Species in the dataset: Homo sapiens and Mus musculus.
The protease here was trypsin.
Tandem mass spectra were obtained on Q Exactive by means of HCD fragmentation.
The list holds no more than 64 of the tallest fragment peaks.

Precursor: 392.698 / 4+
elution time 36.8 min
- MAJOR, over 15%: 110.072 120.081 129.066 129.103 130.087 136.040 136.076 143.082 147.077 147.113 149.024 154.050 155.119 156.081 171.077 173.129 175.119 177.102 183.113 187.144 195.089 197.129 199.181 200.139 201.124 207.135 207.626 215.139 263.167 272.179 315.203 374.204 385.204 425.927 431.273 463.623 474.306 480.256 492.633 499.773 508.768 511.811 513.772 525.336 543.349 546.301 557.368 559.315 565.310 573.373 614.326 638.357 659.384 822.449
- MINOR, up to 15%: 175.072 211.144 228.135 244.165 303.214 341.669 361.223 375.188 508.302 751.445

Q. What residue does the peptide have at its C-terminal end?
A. Arginine, written R.

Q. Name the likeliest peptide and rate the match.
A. SM(ox)GFIGHYLDQKR (99%)

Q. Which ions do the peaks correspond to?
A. 120.081 imm F; 207.626 y3-NH3^2; 175.119 y1; 110.072 imm H; 508.768 y8^2; 136.076 imm Y; 171.077 b2-CH4SO; 822.449 y6; 659.384 y5; 565.310 y9^2; 546.301 y4; 480.256 y7^2; 431.273 y3; 303.214 y2

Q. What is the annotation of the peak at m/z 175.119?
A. The peak at m/z 175.119 is the ion y1, which here means the last residue (R), charge 1+.

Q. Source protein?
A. ATP-citrate synthase (ACLY, P53396, Homo sapiens), residues 1066 to 1078 (other genes whose proteins hold it: 1).

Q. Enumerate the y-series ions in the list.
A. y1, y2, y3, y4, y5, y6, y7, y8 and y9.